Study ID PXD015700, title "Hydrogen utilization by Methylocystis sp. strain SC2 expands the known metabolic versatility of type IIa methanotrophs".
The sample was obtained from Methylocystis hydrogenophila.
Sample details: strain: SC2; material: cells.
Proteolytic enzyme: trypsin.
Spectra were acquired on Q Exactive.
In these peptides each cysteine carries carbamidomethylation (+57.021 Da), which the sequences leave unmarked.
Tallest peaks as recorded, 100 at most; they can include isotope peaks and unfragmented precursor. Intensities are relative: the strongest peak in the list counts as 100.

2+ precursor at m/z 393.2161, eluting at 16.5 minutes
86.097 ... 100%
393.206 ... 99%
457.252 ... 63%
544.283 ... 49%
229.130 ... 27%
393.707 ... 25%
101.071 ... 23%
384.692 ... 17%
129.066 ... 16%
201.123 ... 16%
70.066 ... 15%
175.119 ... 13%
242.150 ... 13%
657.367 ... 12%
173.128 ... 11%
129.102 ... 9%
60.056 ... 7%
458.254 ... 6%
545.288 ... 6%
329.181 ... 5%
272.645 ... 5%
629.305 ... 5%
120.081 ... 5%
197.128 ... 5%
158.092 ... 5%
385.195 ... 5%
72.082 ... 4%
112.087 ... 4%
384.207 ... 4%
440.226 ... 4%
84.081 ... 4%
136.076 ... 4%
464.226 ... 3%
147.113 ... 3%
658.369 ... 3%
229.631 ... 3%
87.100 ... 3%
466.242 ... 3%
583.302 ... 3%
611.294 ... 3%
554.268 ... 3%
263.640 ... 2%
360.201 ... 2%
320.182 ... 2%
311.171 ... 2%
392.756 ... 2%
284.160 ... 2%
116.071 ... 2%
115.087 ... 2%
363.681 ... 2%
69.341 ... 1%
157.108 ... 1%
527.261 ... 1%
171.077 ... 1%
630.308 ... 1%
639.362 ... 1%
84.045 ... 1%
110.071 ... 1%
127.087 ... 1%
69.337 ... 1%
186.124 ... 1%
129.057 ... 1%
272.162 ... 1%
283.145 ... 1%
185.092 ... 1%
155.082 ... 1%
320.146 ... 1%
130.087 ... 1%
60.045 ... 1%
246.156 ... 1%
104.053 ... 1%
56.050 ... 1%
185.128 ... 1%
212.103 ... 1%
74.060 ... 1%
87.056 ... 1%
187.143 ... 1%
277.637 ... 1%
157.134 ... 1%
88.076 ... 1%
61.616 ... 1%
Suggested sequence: GALSPNAR (prob. 0.98)
Modified residues: none
Precursor error: -1.9 ppm
Share of listed intensity explained: 64%
Bonds covered: 6 of 7
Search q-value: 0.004
Specificity: one end was not made by the enzyme
Stretches of unproven order: G1-A2
Fragment matches:
| m/z | ion |
|---|---|
| 60.045 | S immonium |
| 70.066 | P immonium |
| 86.097 | L/I immonium |
| 87.056 | N immonium |
| 87.100 | L/I immonium iso1 |
| 101.071 | a(2) |
| 112.087 | R-17 immonium |
| 129.066 | b(2) |
| 157.108 | y(1)-18 |
| 157.134 | internal-AL-28 |
| 158.092 | y(1)-17 |
| 173.128 | internal-LS-28 |
| 175.119 | y(1) |
| 185.092 | internal-SP |
| 185.128 | internal-AL |
| 201.123 | internal-LS |
| 212.103 | internal-PN |
| 229.130 | y(4)^2 |
| 229.631 | y(4)^2 iso1 |
| 242.150 | b(3) |
| 246.156 | y(2) |
| 263.640 | y(5)-18^2 |
| 272.162 | internal-ALS |
| 272.645 | y(5)^2 |
| 311.171 | b(4)-18 |
| 320.182 | y(6)-18^2 |
| 329.181 | b(4) |
| 360.201 | y(3) |
| 440.226 | y(4)-17 |
| 457.252 | y(4) |
| 458.254 | y(4) iso1 |
| 527.261 | y(5)-17 |
| 544.283 | y(5) |
| 545.288 | y(5) iso1 |
| 639.362 | y(6)-18 |
| 657.367 | y(6) |
| 658.369 | y(6) iso1 |